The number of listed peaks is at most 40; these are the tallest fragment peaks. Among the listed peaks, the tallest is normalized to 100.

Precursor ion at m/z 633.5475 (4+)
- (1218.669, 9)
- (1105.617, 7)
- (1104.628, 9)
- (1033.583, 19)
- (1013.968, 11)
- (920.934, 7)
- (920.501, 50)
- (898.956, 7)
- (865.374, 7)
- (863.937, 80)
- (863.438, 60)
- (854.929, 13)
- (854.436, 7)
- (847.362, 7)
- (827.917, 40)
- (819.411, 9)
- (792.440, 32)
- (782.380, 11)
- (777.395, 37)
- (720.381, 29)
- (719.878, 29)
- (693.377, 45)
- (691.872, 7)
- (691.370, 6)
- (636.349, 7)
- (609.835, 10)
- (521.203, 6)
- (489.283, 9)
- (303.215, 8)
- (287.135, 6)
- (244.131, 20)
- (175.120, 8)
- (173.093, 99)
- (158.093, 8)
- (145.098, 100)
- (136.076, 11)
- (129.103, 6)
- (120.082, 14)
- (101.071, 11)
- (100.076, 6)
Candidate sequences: {"ATNAFGENYMETHNDVLEKYGK": "60%"}
Ions assigned: 120.082 = immonium F | 129.103 = y1-H2O | 136.076 = immonium Y | 145.098 = a2 | 173.093 = b2 | 287.135 = b3 | 782.380 = y13^2 | 920.934 = y15^2 | 1013.968 = y17^2
Likely interfering peptide: TAATDGYNAIQVGFGEKR (3+), giving 175.120 = y1 | 244.131 = b3 | 303.215 = y2 | 489.283 = y4 | 636.349 = y5 | 792.440 = y7 | 865.374 = b9 | 920.501 = y8 | 1033.583 = y9 | 1218.669 = y11

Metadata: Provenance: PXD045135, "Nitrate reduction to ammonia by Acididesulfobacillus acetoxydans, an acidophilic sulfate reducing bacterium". Taxon: Acididesulfobacillus acetoxydans. Sample conditions: strain: DSM 29876; material: cells; medium: anoxic basal medium with glycerol and yeast extract; time: mid-exponential phase; treatment: sulfate as electron acceptor (20 mM sulfate). The peptides result from digestion with trypsin. Setup: Orbitrap Exploris 480, HCD.